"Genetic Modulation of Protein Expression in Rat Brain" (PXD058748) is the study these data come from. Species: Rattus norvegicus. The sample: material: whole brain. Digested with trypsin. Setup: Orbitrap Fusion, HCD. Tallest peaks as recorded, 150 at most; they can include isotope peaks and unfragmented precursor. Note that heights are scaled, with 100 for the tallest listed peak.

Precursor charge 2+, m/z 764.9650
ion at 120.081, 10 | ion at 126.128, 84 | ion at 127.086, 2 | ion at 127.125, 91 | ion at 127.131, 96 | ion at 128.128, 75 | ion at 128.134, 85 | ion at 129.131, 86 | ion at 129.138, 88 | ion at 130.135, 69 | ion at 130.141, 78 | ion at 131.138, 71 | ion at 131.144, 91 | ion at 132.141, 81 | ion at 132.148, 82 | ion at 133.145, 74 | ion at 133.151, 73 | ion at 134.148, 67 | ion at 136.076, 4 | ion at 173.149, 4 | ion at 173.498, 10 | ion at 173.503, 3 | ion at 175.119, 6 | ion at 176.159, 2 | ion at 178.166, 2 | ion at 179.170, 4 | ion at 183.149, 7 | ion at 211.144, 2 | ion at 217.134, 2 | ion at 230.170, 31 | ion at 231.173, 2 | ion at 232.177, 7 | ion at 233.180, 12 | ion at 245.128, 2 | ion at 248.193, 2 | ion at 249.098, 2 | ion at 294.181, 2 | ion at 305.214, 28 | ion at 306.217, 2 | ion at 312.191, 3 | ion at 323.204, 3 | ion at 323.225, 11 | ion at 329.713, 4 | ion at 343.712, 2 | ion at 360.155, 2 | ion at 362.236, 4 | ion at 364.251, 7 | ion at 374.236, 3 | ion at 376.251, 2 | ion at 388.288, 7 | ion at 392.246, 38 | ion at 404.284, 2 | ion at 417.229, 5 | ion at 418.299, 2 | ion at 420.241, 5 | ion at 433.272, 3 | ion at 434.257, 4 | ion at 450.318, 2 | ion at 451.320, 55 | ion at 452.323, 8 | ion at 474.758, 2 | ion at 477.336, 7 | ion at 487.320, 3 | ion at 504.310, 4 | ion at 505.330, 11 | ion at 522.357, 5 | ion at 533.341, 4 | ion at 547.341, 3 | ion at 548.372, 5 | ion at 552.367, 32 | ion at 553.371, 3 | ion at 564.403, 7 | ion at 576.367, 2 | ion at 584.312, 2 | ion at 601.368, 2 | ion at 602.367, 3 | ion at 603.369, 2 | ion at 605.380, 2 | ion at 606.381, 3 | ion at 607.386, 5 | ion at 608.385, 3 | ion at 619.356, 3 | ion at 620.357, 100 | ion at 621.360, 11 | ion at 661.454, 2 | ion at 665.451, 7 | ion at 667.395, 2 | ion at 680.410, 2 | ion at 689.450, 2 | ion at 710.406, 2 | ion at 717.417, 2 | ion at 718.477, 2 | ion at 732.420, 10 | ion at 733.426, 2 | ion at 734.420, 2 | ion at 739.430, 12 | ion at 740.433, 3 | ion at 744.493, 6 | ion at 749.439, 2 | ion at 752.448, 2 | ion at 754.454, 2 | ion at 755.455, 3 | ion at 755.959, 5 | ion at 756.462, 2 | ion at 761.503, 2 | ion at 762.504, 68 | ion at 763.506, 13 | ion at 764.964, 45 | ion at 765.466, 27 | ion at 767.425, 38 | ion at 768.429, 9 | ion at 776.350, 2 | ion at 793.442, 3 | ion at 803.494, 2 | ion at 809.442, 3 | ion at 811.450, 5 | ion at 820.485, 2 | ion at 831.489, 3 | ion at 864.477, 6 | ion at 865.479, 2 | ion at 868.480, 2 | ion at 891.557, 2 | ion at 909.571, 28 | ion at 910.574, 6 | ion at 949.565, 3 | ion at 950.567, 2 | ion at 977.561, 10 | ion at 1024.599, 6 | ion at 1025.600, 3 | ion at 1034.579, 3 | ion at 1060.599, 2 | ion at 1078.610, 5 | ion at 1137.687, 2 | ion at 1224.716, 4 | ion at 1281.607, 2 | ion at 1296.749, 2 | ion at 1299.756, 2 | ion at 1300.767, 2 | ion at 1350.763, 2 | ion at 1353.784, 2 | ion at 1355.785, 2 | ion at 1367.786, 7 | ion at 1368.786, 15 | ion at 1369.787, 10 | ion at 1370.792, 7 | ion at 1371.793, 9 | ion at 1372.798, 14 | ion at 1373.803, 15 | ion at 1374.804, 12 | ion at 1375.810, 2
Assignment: [TMTpro]-SIDFPLTK[TMTpro] (prob. 0.99)
Modified residues: a TMTpro tag on the N-terminus and a TMTpro tag on K8; Chemical formula: C59[13C]14H119N11[15N]4O19; Mass error: -0.2 ppm; Share of listed intensity explained: 84%; Cleavages seen: 7 of 7; Protein: CAAX prenyl protease (Zmpste24, A6IS04); Protein positions: 244-251
Identified fragments: 120.081 -> imm. F, 126.128 -> reporter, 127.125 -> reporter, 127.131 -> reporter, 128.128 -> reporter, 128.134 -> reporter, 129.131 -> reporter, 129.138 -> reporter, 130.135 -> reporter, 130.141 -> reporter, 131.138 -> reporter, 131.144 -> reporter, 132.141 -> reporter, 132.148 -> reporter, 133.145 -> reporter, 133.151 -> reporter, 134.148 -> reporter, 183.149 -> int. PL-CO, 211.144 -> int. PL, 217.134 -> int. FP-CO, 245.128 -> int. FP, 294.181 -> int. PLT-H2O, 305.214 -> tag ion, 306.217 -> tag ion isotope, 312.191 -> int. PLT, 360.155 -> int. DFP, 364.251 -> a1, 392.246 -> b1, 451.320 -> y1, 452.323 -> y1 isotope, 477.336 -> a2, 487.320 -> b2-H2O, 505.330 -> b2, 552.367 -> y2, 553.371 -> y2 isotope, 620.357 -> b3, 621.360 -> b3 isotope, 665.451 -> y3, 739.430 -> a4, 740.433 -> a4 isotope, 744.493 -> y4-H2O, 755.959 -> precursor-H2O++, 756.462 -> precursor-H2O++ isotope, 762.504 -> y4, 763.506 -> y4 isotope, 764.964 -> precursor++, 765.466 -> precursor++ isotope, 767.425 -> b4, 768.429 -> b4 isotope, 864.477 -> b5, 865.479 -> b5 isotope, 891.557 -> y5-H2O, 909.571 -> y5, 910.574 -> y5 isotope, 949.565 -> a6, 950.567 -> a6 isotope, 977.561 -> b6, 1024.599 -> y6, 1025.600 -> y6 isotope, 1060.599 -> b7-H2O, 1078.610 -> b7, 1137.687 -> y7